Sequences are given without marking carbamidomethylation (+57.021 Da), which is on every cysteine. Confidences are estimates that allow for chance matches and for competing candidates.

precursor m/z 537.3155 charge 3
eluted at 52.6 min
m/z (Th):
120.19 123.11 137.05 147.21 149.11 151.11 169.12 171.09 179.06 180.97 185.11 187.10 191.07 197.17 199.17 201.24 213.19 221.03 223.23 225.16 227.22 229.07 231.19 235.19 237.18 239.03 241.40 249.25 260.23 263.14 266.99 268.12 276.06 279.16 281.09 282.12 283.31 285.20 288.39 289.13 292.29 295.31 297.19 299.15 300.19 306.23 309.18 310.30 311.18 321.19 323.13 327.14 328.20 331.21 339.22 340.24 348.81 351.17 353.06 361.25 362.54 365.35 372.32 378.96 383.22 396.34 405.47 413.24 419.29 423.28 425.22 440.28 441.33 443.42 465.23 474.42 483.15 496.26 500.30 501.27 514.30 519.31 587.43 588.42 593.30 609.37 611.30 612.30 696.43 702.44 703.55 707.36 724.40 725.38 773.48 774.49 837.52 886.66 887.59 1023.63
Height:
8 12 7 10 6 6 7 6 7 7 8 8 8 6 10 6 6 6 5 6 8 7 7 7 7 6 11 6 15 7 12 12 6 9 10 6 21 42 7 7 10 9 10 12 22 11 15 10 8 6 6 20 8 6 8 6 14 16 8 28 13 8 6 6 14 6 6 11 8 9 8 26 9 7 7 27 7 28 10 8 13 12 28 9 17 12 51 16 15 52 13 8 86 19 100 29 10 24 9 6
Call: FHPTQLLADLLTIK
Probability: 80%
Could also be: FHPTQLIADLLTIK (confidence 20%)
Measured neutral mass: 1608.925 Da
Annotation (top candidate): 147.21: y1 +K; 260.23: y2 +I; 361.25: y3 +T; 474.42: y4 +L; 587.43: y5 +L; 702.44: y6 +D; 773.48: y7 +A; 886.66: y8 +L; 500.30: y9²⁺ +L; 285.20: b2 +FH; 483.15: b4 +PT; 611.30: b5 +Q; 306.23: b5²⁺; 724.40: b6 +L; 837.52: b7 +L; 419.29: b7²⁺; 1023.63: b9 +AD; 465.23: b4-H2O; 593.30: b5-H2O; 707.36: b6-NH3; 696.43: a6; 120.19: imm. F; 588.42: y5 iso1; 612.30: b5 iso1; 703.55: y6 iso1; 725.38: b6 iso1; 774.49: y7 iso1; 887.59: y8 iso1

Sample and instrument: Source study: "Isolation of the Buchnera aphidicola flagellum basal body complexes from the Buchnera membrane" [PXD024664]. Sample: Buchnera aphidicola str. APS (Acyrthosiphon pisum). Tests a procedure to isolate flagellum basal body complexes from the membrane of the aphid endosymbiont Buchnera aphidicola. Samples were taken at five successive purification steps (lysate, pH 10, first spin, third spin, final pellet) and analysed by proteomics to follow the enrichment of flagellum-related proteins. Conditions of this sample: strain: APS (symbiont of Acyrthosiphon pisum); material: Buchnera cells isolated from pea aphids; host: Acyrthosiphon pisum line LSR1, 4th instar. Protease used: trypsin. Acquisition was done on Orbitrap Fusion. Low-resolution MS/MS; allow 0.5 m/z on fragment masses.